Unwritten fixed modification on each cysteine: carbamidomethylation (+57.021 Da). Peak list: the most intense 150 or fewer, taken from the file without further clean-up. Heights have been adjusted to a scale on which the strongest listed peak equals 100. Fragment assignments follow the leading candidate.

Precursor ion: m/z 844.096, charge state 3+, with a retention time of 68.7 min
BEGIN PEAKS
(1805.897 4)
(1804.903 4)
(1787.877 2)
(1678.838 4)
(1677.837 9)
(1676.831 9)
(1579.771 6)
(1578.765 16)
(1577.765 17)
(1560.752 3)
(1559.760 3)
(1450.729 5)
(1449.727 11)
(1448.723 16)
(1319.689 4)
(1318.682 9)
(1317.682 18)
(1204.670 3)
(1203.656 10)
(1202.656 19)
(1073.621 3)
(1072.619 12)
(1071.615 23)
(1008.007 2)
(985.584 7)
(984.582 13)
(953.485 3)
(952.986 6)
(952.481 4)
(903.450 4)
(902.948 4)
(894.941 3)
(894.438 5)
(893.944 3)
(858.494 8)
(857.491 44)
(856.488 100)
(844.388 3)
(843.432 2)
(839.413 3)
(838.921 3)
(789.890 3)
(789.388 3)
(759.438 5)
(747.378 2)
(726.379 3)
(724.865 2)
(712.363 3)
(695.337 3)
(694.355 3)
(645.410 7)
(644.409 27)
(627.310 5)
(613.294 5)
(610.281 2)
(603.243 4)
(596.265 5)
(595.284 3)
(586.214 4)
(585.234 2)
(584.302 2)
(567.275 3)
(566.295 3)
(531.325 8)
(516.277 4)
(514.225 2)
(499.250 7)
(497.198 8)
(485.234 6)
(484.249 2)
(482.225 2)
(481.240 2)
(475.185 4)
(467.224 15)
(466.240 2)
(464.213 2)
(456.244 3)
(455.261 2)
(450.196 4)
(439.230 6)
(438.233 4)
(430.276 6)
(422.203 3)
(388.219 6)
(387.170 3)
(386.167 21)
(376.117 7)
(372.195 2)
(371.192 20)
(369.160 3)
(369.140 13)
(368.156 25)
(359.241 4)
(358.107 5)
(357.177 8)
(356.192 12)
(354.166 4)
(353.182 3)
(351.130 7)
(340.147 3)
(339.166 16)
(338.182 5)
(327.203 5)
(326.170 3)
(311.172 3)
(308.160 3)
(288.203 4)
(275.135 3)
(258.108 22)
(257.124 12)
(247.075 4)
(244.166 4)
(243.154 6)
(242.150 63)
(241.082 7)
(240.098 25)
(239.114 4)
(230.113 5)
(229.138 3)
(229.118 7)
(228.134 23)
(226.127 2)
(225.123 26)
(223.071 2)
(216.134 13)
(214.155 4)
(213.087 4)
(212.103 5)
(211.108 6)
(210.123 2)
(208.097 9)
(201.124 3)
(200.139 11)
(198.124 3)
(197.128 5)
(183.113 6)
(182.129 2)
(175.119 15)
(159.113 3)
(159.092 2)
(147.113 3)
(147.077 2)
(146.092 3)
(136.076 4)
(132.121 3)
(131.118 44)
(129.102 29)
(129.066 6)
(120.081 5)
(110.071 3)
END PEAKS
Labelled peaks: 175.119 -> y1; 288.203 -> y2; 359.241 -> y3; 430.276 -> y4; 531.325 -> y5; 644.409 -> y6; 759.438 -> y7; 856.488 -> y8; 984.582 -> y9; 1071.615 -> y10; 1202.656 -> y11; 1317.682 -> y12; 1448.723 -> y13; 724.865 -> y13^2; 1577.765 -> y14; 789.388 -> y14^2; 1676.831 -> y15; 838.921 -> y15^2; 1804.903 -> y16; 902.948 -> y16^2; 952.481 -> y17^2; 242.150 -> b2; 371.192 -> b3; 499.250 -> b4; 627.310 -> b5; 726.379 -> b6; 1559.760 -> y14-18; 1560.752 -> y14-17; 1787.877 -> y16-17; 893.944 -> y16-18^2; 894.438 -> y16-17^2; 1008.007 -> y18-17^2; 225.123 -> b2-17; 353.182 -> b3-18; 354.166 -> b3-17; 481.240 -> b4-18; 482.225 -> b4-17; 610.281 -> b5-17; 214.155 -> a2; 198.124 -> internal SK-18; 200.139 -> internal QV-28; 201.124 -> internal VE-28; 211.108 -> internal VE-18; 213.087 -> internal PD; 216.134 -> internal SK; 228.134 -> internal QV; 229.118 -> internal VE; 230.113 -> internal QE-28; 240.098 -> internal QE-18; 247.075 -> internal MD; 257.124 -> internal QQ; 258.108 -> internal QE; 326.170 -> internal PDL; 327.203 -> internal VQV; 339.166 -> internal QVE-18; 356.192 -> internal QQV; 357.177 -> internal QVE; 358.107 -> internal EMD-18; 368.156 -> internal QEQ-18; 376.117 -> internal EMD; 386.167 -> internal QEQ; 455.261 -> internal QVQV; 456.244 -> internal VQVE; 475.185 -> internal VEMD; 484.249 -> internal QQVQ; 485.234 -> internal EQQV; 514.225 -> internal QEQQ; 226.127 -> b2-17 13C; 229.138 -> internal QV 13C; 243.154 -> b2 13C; 369.160 -> internal QEQ-18 13C; 372.195 -> b3 13C; 387.170 -> internal QEQ 13C; 645.410 -> y6 13C; 789.890 -> y14^2 13C; 857.491 -> y8 13C; 858.494 -> y8 13C2; 894.941 -> y16-17^2 13C; 903.450 -> y16^2 13C; 952.986 -> y17^2 13C; 953.485 -> y17^2 13C2; 985.584 -> y9 13C; 1072.619 -> y10 13C; 1073.621 -> y10 13C2; 1203.656 -> y11 13C; 1318.682 -> y12 13C; 1319.689 -> y12 13C2; 1449.727 -> y13 13C; 1450.729 -> y13 13C2; 1578.765 -> y14 13C; 1579.771 -> y14 13C2; 1677.837 -> y15 13C; 1678.838 -> y15 13C2; 1805.897 -> y16 13C
Hits:
  LQEQQVQVEMDMSKPDLTAALR: 99%
Mods: none
Matched intensity: 76%
Organism: Homo sapiens
Observed mass: 2529.266 Da

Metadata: The sample under study is from Homo sapiens. Sample conditions: clinical group: histologically normal; time: adult; material: rectum; extract: basic reversed-phase peptide fractionation; method: basic reversed-phase fractionation, LTQ Orbitrap Elite; fraction: 13. Note that fragmentation was by HCD.